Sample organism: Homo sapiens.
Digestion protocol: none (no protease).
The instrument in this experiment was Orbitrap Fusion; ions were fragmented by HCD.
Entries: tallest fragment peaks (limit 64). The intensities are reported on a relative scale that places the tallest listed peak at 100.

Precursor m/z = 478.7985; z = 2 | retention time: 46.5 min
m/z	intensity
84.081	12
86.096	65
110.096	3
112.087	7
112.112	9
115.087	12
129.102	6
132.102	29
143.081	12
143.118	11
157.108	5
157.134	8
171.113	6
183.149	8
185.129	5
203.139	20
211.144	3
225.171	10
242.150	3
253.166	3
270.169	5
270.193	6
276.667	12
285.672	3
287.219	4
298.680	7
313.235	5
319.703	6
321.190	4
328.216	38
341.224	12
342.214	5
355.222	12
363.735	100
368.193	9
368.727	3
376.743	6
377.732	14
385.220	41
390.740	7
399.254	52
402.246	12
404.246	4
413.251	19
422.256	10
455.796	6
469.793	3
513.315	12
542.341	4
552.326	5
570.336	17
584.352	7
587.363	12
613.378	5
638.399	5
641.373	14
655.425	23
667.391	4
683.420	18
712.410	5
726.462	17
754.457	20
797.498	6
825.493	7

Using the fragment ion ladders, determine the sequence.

Precursor m/z 478.7985 at 2+ works out to 955.582 Da neutral mass.

b series from the N-terminal end, starting value H+ (1.007):
b2 270.193: +269.186 = a gap that could be L/I + R
b3 385.220: +115.027 = D
b4 513.315: +128.095 = K
b5 570.336: +57.021 = G
b6 683.420: +113.084 = L/I
b7 754.457: +71.037 = A
b8 825.493: +71.036 = A
The gap from the last b ion to the whole peptide (MH+, less water) is 113.09, which corresponds to L/I

So far the sequence reads [269.186]DKGLAAL, with masses in place of the unread parts. Any L could be I.

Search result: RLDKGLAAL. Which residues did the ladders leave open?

Gap 269.186 -> RL (269.185)
Total: 955.581 Da calculated, 955.582 Da from the precursor.

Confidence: 0.99
Annotation: 132.102 y(1) +L, 203.139 y(2) +A, 270.193 b(2) +RL, 385.220 b(3) +D, 513.315 b(4) +K, 570.336 b(5) +G, 285.672 b(5)++, 683.420 b(6) +L, 342.214 b(6)++, 754.457 b(7) +A, 377.732 b(7)++, 825.493 b(8) +A, 413.251 b(8)++, 185.129 y(2)-H2O, 253.166 b(2)-NH3, 368.193 b(3)-NH3, 552.326 b(5)-H2O, 276.667 b(5)-H2O++, 368.727 b(7)-H2O++, 404.246 b(8)-H2O++, 542.341 a(5), 655.425 a(6), 726.462 a(7), 797.498 a(8), 469.793 precursor-H2O++, 242.150 int. GLA, 84.081 imm K-NH3, 86.096 imm L/I, 112.087 imm R-NH3